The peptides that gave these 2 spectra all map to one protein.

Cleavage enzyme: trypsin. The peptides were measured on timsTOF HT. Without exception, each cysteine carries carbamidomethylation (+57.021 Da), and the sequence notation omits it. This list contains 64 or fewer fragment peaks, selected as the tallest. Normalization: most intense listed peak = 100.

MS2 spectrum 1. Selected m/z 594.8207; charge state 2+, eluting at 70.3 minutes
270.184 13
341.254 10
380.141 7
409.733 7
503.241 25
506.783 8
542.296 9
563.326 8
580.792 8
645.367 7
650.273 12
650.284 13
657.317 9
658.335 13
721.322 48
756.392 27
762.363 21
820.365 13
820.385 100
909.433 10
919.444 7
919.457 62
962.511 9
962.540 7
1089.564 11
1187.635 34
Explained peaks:
| m/z | ion |
|---|---|
| 650.284 | y6 |
| 721.322 | y7 +A |
| 820.385 | y8 +V |
| 919.457 | y9 +V |
| 1089.564 | y11 +GL |
| 270.184 | b3 +VGL |
| 657.317 | y7-CH4SO |
| 756.392 | y8-CH4SO |
Suggested sequence: VGLVVAM(+15.99)PDGSK (0.99)

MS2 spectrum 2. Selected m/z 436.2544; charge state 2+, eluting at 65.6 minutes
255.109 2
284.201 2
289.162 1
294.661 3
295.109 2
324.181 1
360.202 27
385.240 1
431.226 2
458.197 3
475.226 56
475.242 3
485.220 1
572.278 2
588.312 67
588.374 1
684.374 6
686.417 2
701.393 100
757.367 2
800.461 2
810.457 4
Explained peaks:
| m/z | ion |
|---|---|
| 289.162 | y2 +NR |
| 360.202 | y3 +A |
| 475.226 | y4 +D |
| 588.312 | y5 +L |
| 294.661 | y5 2+ |
| 701.393 | y6 +L |
| 800.461 | y7 +V |
| 284.201 | b3 +AVL |
| 458.197 | y4-NH3 |
| 684.374 | y6-NH3 |
Suggested sequence: AVLLDANR (0.99)

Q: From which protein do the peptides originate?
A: Tail fiber protein (A0A6M4B9N9, Pseudomonas phage).

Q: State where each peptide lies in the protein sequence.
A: AVLLDANR (79-86), VGLVVAMPDGSK (98-109).

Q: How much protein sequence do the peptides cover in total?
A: Residue count: 20 covered of 150 total (13%).